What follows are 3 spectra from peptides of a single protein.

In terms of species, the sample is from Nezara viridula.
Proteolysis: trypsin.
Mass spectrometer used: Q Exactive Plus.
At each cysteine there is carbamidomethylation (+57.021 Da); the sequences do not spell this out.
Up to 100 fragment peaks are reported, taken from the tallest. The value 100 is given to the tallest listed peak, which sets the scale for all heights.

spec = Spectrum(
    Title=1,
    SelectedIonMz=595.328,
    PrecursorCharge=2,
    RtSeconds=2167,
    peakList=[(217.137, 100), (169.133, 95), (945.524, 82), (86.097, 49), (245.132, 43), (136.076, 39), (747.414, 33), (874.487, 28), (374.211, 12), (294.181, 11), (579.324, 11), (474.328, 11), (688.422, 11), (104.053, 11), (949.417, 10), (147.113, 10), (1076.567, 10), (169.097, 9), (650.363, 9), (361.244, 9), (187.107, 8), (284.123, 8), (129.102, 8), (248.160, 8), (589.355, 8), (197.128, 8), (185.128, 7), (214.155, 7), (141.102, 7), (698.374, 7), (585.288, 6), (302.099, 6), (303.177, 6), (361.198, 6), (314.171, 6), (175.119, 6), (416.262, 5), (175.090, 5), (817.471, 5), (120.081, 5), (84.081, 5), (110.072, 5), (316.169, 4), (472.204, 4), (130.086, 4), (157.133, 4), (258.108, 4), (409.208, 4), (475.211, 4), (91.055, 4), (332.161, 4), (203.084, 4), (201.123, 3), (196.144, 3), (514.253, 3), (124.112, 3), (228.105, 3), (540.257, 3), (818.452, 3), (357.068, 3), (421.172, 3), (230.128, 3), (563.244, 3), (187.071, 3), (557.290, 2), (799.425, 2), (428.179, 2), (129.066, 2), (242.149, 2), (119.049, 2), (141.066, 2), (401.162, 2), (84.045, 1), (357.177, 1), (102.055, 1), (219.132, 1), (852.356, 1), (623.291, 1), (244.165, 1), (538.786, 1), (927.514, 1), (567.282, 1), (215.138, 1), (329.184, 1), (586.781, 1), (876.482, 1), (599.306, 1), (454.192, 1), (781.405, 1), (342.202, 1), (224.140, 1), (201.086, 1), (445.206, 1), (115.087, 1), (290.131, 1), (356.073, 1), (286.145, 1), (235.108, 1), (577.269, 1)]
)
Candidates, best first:
- LMAGEVDLLTK | 99%
Matched peaks: [(217.137, "a2"), (945.524, "y9"), (86.097, "imm L/I"), (245.132, "b2"), (874.487, "y8"), (474.328, "y4"), (688.422, "y6"), (104.053, "imm M"), (147.113, "y1"), (1076.567, "y10"), (361.244, "y3"), (129.102, "y1-H2O"), (248.160, "y2"), (589.355, "y5"), (197.128, "int. LT-H2O"), (175.090, "int. MA-CO"), (817.471, "y7"), (84.081, "imm K-NH3"), (316.169, "b3"), (130.086, "y1-NH3"), (258.108, "int. AGE"), (203.084, "int. MA"), (187.071, "int. GE"), (129.066, "int. AG"), (84.045, "imm E-H2O"), (357.177, "int. AGEV"), (102.055, "imm E"), (538.786, "y10++"), (927.514, "y9-H2O"), (215.138, "int. LT"), (342.202, "int. DLL")]
Likely also present: LAEMPADSGYPAYLGAR/3 at m/z 594.62, with y1 175.119, b2 185.128, y3 303.177, b3 314.171, y4 416.262, y5 579.324, y6 650.363, y7 747.414

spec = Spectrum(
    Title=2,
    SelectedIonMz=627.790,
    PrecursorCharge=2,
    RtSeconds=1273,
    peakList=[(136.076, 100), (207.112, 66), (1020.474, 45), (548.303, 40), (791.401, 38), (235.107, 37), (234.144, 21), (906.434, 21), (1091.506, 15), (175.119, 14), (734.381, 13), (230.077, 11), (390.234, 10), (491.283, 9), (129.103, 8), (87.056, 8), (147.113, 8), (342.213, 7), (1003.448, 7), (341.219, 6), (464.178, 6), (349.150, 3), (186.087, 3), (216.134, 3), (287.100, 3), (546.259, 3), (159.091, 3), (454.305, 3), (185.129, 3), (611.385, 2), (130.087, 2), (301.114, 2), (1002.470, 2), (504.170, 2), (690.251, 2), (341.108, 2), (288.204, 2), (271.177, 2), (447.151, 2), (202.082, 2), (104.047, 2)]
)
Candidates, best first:
- YANDGWGTGVSK | 99%
Matched peaks: [(136.076, "imm Y"), (207.112, "a2"), (1020.474, "y10"), (548.303, "y6"), (791.401, "y8"), (235.107, "b2"), (234.144, "y2"), (906.434, "y9"), (1091.506, "y11"), (734.381, "y7"), (230.077, "int. ND"), (390.234, "y4"), (491.283, "y5"), (129.103, "y1-H2O"), (87.056, "imm N"), (147.113, "y1"), (1003.448, "y10-NH3"), (464.178, "b4"), (349.150, "b3"), (186.087, "int. AN"), (216.134, "y2-H2O"), (287.100, "int. NDG"), (546.259, "y11++"), (159.091, "imm W"), (130.087, "y1-NH3"), (301.114, "int. AND"), (1002.470, "y10-H2O"), (504.170, "b5-NH3"), (690.251, "b6-NH3"), (447.151, "b4-NH3"), (202.082, "int. ND-CO")]

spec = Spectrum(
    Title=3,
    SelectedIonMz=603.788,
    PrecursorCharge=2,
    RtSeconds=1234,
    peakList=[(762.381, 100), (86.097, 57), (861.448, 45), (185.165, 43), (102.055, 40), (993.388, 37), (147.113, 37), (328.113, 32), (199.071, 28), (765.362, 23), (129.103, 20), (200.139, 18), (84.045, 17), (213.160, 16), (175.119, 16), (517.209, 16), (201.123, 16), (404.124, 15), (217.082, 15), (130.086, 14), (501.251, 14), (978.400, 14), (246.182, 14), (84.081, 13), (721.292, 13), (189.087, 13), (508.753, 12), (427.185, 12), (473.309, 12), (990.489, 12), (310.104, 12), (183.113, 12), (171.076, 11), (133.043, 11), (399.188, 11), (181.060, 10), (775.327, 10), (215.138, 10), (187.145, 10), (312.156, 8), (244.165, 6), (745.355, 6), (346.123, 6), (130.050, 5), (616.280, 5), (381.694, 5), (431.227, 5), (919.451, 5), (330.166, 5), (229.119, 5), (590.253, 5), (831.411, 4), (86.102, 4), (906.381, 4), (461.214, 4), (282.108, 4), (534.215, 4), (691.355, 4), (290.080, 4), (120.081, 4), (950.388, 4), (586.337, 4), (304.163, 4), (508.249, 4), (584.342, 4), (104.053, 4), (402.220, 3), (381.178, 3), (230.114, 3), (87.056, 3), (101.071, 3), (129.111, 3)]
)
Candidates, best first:
- ESEVCENLVK | 99%
Matched peaks: [(762.381, "y6"), (86.097, "imm L/I"), (861.448, "y7"), (185.165, "int. LV-CO"), (102.055, "a1"), (147.113, "y1"), (328.113, "b3-H2O"), (199.071, "b2-H2O"), (129.103, "y1-H2O"), (84.045, "imm E-H2O"), (213.160, "int. LV"), (517.209, "int. CENL"), (201.123, "int. EV-CO"), (404.124, "int. CEN"), (217.082, "b2"), (130.086, "y1-NH3"), (246.182, "y2"), (84.081, "imm K-NH3"), (189.087, "a2"), (427.185, "b4-H2O"), (473.309, "y4"), (990.489, "y8"), (133.043, "imm C(cam)"), (745.355, "y6-NH3"), (346.123, "b3"), (381.694, "y6++"), (431.227, "y7++"), (229.119, "int. EV"), (290.080, "int. CE"), (584.342, "y5-H2O"), (87.056, "imm N")]

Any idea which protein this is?
SAFB-like transcription modulator (NEZAVI_LOCUS1727, A0A9P0E195).

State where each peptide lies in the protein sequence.
ESEVCENLVK (104-113), LMAGEVDLLTK (315-325), YANDGWGTGVSK (807-818).

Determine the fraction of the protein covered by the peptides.
The peptides cover 33 of the 911 residues, i.e. 4%.